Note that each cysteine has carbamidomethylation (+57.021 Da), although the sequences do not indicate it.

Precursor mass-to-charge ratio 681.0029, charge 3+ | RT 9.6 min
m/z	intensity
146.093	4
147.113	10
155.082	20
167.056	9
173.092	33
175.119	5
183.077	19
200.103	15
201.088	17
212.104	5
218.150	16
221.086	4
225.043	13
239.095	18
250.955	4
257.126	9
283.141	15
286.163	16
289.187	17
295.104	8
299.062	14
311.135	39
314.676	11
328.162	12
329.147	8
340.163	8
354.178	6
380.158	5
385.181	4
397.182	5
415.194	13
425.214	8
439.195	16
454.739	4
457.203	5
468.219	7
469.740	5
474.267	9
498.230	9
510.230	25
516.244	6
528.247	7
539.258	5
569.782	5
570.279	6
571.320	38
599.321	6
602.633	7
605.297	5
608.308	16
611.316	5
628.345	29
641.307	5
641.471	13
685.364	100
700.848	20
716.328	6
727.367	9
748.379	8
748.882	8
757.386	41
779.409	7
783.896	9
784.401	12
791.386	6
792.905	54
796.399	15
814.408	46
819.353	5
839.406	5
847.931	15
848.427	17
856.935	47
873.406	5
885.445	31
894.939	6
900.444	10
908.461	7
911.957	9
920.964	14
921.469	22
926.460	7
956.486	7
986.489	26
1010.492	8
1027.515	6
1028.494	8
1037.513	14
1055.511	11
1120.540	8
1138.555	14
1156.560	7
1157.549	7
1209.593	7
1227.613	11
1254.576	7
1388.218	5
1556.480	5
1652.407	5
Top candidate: EAQQALREETAEGGPGQAAK (prob. 99%)
Chemical formula: C83H137N27O33
Theoretical neutral mass: 2039.9872 Da
Error: -0.2 ppm
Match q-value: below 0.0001
Order not fixed by the main ion series: R7-E8, G16-Q17
Annotated peaks: 147.113 -> y1; 155.082 -> int. GP; 173.092 -> a2; 183.077 -> b2-H2O; 200.103 -> int. AQ; 201.088 -> b2; 212.104 -> int. GGP; 218.150 -> y2; 257.126 -> int. QQ; 283.141 -> int. PGQ; 286.163 -> y6++; 289.187 -> y3; 311.135 -> b3-H2O; 314.676 -> y7++; 328.162 -> int. AQQ; 329.147 -> b3; 340.163 -> int. GPGQ; 354.178 -> int. PGQA; 397.182 -> int. REE-H2O; 415.194 -> int. REE; 425.214 -> int. PGQAA; 439.195 -> b4-H2O; 454.739 -> b8-H2O++; 457.203 -> b4; 474.267 -> y5; 510.230 -> b5-H2O; 516.244 -> int. REET; 528.247 -> b5; 569.782 -> b10-H2O++; 570.279 -> b10-NH3++; 571.320 -> y6; 605.297 -> b11-H2O++; 611.316 -> y7-NH3; 628.345 -> y7; 685.364 -> y8; 700.848 -> y14++; 748.379 -> y15-H2O++; 748.882 -> y15-NH3++; 757.386 -> y15++; 779.409 -> b7-H2O; 783.896 -> y16-H2O++; 784.401 -> y16-NH3++; 792.905 -> y16++; 796.399 -> y9-H2O; 814.408 -> y9; 847.931 -> y17-H2O++; 848.427 -> y17-NH3++; 856.935 -> y17++; 885.445 -> y10; 908.461 -> b8-H2O; 911.957 -> y18-H2O++; 920.964 -> y18++; 921.469 -> y18++ isotope; 926.460 -> b8; 956.486 -> y19++; 986.489 -> y11; 1027.515 -> a9; 1037.513 -> b9-H2O; 1055.511 -> b9; 1138.555 -> b10-H2O; 1156.560 -> b10; 1209.593 -> b11-H2O; 1227.613 -> b11

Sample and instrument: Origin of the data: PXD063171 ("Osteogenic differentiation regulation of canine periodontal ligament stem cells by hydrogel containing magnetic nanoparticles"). Sampled organism(s): Canis lupus lupus. The sample: material: periodontal ligament stem cells. Enzyme: trypsin. The measurements were made on Q Exactive.